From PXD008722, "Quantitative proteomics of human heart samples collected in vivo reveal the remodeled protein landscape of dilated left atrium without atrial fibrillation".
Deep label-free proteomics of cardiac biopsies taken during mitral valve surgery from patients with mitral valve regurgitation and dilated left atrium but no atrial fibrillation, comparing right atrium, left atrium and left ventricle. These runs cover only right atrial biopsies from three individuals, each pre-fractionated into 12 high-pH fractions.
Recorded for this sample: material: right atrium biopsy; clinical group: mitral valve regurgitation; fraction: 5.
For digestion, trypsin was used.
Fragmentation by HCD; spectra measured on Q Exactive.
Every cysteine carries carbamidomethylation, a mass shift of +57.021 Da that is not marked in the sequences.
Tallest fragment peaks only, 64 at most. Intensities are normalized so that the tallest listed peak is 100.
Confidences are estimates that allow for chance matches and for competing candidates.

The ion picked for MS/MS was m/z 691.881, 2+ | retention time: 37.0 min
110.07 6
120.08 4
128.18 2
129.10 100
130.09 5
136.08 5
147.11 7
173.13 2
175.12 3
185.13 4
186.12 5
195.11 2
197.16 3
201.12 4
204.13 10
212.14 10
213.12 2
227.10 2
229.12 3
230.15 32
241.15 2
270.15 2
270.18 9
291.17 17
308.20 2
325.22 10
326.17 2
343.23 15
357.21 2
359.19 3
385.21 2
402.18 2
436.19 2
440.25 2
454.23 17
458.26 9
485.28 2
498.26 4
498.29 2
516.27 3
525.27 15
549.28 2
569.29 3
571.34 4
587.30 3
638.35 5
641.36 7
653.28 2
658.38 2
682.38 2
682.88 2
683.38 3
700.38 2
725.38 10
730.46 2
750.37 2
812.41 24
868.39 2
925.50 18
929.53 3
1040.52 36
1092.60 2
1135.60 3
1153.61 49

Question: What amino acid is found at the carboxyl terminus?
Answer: Residue: lysine (K).

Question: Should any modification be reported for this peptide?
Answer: No, nothing to report.

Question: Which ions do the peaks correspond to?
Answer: 147.11 y1 +K, 204.13 y2 +G, 291.17 y3 +S, 454.23 y4 +Y, 525.27 y5 +A, 638.35 y6 +L, 725.38 y7 +S, 812.41 y8 +S, 925.50 y9 +L, 1040.52 y10 +D, 1153.61 y11 +L, 641.36 y12++ +K, 230.15 b2 +TK, 343.23 b3 +L, 458.26 b4 +D, 571.34 b5 +L, 658.38 b6 +S, 929.53 b9 +SLA, 1092.60 b10 +Y, 129.10 y1-H2O, 130.09 y1-NH3, 186.12 y2-H2O, 1135.60 y11-H2O, 212.14 b2-H2O, 213.12 b2-NH3, 325.22 b3-H2O, 440.25 b4-H2O, 682.88 prec-H2O++, 173.13 LS-CO internal, 185.13 LA internal, 201.12 LS internal, 229.12 LD internal, 357.21 KLD internal, 359.19 SSLA internal, 136.08 imm(Y), 683.38 prec-H2O++ M+1

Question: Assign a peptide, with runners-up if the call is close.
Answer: {"TKLDLSSLAYSGK": "confident"}

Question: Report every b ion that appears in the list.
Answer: b2, b3, b4, b5, b6, b9 and b10.

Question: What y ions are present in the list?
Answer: y1, y2, y3, y4, y5, y6, y7, y8, y9, y10, y11 and y12.